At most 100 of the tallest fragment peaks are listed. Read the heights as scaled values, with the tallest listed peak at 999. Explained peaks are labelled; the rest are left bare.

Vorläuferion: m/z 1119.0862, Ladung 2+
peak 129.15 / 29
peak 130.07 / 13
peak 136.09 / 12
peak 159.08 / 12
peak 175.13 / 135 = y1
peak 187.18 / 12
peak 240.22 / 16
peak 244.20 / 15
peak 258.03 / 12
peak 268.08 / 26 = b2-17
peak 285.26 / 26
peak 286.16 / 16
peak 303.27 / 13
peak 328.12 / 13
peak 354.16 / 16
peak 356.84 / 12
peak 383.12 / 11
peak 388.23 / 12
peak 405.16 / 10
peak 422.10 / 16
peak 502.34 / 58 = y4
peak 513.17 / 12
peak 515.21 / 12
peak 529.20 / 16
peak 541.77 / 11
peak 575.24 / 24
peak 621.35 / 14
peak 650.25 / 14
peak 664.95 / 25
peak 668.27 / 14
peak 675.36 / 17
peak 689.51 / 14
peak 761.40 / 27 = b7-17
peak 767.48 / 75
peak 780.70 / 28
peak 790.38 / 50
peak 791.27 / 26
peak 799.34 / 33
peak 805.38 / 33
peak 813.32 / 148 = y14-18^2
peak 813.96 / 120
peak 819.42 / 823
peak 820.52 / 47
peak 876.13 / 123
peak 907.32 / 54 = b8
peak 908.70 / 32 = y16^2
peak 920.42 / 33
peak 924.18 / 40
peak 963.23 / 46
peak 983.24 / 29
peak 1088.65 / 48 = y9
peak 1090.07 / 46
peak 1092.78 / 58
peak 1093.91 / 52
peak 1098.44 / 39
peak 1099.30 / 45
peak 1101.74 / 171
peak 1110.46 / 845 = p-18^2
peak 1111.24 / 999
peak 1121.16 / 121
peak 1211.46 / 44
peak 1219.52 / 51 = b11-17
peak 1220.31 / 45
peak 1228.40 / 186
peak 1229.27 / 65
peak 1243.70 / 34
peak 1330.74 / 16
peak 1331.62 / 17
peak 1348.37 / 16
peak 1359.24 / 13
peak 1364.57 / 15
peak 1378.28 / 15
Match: QRHATALEELSEQLEQAKR
Estimated probability: 90%
Modifications: none
Molecular formula: C93H157N31O33
Matched intensity: 27%
Bonds covered: 5 of 18
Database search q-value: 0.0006
Protein match: Myosin-10 (Myh10, Q61879)
Location: 1199-1217
Species: Mus musculus
Order taken from the database: Q1-H3, A4-E8, E9-L10, S11-E15, Q16-K18

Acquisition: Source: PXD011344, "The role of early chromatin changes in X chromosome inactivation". The biological source of the sample is Mus musculus. Experimental condition: strain: TX1072 female embryonic stem cell line or derived clone; material: embryonic stem cell nuclear extract; extract: anti-FLAG immunoprecipitation, on-bead digest. The sample was digested using trypsin. Fragmentation: HCD; instrument: Orbitrap Fusion. Fragments were measured at unit resolution, so match them within 0.5 m/z.